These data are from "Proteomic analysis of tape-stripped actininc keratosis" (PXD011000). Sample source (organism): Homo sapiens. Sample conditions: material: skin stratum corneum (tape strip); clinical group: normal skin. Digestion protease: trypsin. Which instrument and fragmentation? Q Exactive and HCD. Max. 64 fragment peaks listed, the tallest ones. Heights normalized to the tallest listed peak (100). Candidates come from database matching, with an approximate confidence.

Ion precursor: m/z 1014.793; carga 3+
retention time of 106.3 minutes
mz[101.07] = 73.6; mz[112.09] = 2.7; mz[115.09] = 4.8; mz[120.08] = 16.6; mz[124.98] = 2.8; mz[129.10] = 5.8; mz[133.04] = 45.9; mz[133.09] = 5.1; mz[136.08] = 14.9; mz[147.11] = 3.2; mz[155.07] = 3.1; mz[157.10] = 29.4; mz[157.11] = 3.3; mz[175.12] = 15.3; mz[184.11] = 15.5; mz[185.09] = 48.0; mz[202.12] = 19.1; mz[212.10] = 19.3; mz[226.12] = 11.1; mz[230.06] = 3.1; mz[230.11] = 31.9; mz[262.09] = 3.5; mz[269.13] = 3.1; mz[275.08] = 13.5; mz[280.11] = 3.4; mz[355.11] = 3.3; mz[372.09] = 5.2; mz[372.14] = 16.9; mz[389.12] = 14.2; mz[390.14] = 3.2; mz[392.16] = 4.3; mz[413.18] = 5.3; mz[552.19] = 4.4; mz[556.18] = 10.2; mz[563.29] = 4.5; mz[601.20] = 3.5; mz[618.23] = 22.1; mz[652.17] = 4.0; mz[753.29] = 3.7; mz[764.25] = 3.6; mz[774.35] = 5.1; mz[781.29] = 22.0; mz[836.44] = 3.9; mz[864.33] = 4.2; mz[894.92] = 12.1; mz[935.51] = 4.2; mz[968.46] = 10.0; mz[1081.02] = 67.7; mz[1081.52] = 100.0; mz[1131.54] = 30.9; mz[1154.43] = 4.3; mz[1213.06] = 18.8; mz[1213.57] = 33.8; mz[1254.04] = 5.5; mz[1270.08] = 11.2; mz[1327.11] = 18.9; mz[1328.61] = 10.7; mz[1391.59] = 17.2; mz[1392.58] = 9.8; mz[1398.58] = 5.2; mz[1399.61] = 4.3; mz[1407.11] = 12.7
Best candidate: [Carbamidomethyl]-ATC[Carbamidomethyl]NNYTPQFQLRPSYSSC[Carbamidomethyl]FPQYR
Estimated probability: 70%
Other candidates: n/a
Observed mass: 3041.357 Da
Fragment annotation: 175.12 -> y1 | 563.29 -> y4 | 1391.59 -> y11 | 774.35 -> y12++ | 894.92 -> y14++ | 968.46 -> y15++ | 1081.02 -> y17++ | 1131.54 -> y18++ | 1213.06 -> y19++ | 1270.08 -> y20++ | 1327.11 -> y21++ | 1407.11 -> y22++ | 230.11 -> b2 | 390.14 -> b3 | 618.23 -> b5 | 781.29 -> b6 | 157.11 -> y1-H2O | 212.10 -> b2-H2O | 372.14 -> b3-H2O | 601.20 -> b5-NH3 | 764.25 -> b6-NH3 | 864.33 -> b7-H2O | 101.07 -> a1 | 202.12 -> a2 | 753.29 -> a6 | 157.10 -> int(PS-CO) | 185.09 -> int(PS) | 226.12 -> int(PQ) | 275.08 -> int(C[Carbamidomethyl]N) | 389.12 -> int(C[Carbamidomethyl]NN) | 392.16 -> int(NNY) | 552.19 -> int(C[Carbamidomethyl]NNY) | 112.09 -> imm R-NH3 | 120.08 -> imm F | 133.04 -> imm C(cam) | 136.08 -> imm Y | 1081.52 -> y17++ isotope | 1213.57 -> y19++ isotope